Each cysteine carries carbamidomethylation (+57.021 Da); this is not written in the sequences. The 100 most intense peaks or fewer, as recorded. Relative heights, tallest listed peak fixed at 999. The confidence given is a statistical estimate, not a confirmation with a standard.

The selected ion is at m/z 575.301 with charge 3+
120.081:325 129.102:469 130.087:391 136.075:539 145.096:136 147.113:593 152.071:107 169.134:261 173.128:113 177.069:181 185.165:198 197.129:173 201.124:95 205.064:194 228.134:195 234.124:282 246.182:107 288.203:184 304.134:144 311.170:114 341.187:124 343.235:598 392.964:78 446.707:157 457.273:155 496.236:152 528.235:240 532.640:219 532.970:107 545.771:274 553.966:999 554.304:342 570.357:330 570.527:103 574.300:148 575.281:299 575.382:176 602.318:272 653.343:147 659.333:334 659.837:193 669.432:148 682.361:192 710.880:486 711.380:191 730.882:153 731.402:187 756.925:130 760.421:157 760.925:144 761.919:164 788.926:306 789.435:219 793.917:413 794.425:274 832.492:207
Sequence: M(ox)GVGRLDM(ox)YVLNPVK
Reliability: 0.98
Share of listed intensity explained: 60%; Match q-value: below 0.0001
Assigned peaks:
129.102: y1-H2O
130.087: y1-NH3
136.075: imm(Y)
147.113: y1
169.134: internal PV-CO
177.069: a2
197.129: internal PV
205.064: b2
228.134: internal LN
246.182: y2
304.134: b3
311.170: internal NPV
343.235: y3
446.707: b8++
457.273: y4
528.235: b9++
553.966: precursor-CH4SO+++
554.304: precursor-CH4SO+++ 13C
570.357: y5
669.432: y6
682.361: y11++
710.880: y12++
711.380: y12++ 13C
756.925: y14-CH4SO++
760.421: y13++
760.925: y13++ 13C
788.926: y14++
832.492: y7

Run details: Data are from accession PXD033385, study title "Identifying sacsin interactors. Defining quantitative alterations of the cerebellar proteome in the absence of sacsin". The study covers Homo sapiens and Mus musculus. Recorded for this sample: strain: C57BL/6; material: cerebellum; genotype: Sacs knockout; extract: whole tissue lysate (8 M urea); method: Orbitrap Exploris 480. Enzyme: trypsin. Fragmentation = HCD.